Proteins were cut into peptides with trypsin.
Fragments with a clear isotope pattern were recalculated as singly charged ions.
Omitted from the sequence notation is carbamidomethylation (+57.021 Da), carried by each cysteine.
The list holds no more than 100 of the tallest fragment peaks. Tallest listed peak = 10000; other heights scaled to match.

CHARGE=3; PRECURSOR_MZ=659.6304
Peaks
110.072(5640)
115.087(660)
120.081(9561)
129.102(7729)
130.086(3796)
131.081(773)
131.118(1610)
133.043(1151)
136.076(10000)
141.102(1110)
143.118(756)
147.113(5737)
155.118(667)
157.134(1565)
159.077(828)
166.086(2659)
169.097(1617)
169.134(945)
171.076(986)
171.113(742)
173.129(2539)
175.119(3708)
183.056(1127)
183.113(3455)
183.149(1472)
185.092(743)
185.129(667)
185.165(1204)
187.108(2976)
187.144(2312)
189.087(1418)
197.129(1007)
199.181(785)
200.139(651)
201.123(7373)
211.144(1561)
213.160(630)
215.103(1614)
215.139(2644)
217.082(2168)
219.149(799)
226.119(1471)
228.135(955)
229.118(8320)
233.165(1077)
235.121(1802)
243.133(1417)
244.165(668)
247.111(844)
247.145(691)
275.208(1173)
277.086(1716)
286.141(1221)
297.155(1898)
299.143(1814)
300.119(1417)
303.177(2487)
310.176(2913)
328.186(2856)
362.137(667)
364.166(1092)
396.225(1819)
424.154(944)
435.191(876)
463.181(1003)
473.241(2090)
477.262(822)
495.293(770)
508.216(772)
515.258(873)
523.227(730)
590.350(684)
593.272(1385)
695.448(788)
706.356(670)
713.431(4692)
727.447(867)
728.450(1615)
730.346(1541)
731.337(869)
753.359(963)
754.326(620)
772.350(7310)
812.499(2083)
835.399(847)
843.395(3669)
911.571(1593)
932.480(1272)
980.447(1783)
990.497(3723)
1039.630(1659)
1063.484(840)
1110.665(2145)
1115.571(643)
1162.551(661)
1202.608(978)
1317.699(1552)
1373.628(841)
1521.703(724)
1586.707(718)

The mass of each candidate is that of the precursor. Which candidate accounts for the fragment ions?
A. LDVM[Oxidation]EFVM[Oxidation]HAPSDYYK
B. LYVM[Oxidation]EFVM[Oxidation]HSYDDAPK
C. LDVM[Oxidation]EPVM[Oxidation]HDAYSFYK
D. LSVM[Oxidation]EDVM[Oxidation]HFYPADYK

A, peptide LDVM[Oxidation]EFVM[Oxidation]HAPSDYYK. The b and y ion matches total 9 for A, 2 for B, 5 for C and 4 for D.

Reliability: confident
Fragment matches: 110.07 is H immonium | 120.08 is F immonium | 129.10 is y1-H2O | 130.09 is y1-NH3 | 136.08 is Y immonium | 147.11 is y1 | 201.12 is a2 | 229.12 is b2 | 300.12 is int. PSD | 310.18 is y2 | 328.19 is b3 | 362.14 is int. DVM[Oxidation] | 424.15 is int. M[Oxidation]EF | 463.18 is int. PSDY | 473.24 is y3 | 772.35 is y6 | 843.40 is y7 | 980.45 is y8 | 1063.48 is y9-CH4SO | 1162.55 is y10-CH4SO | 1373.63 is y11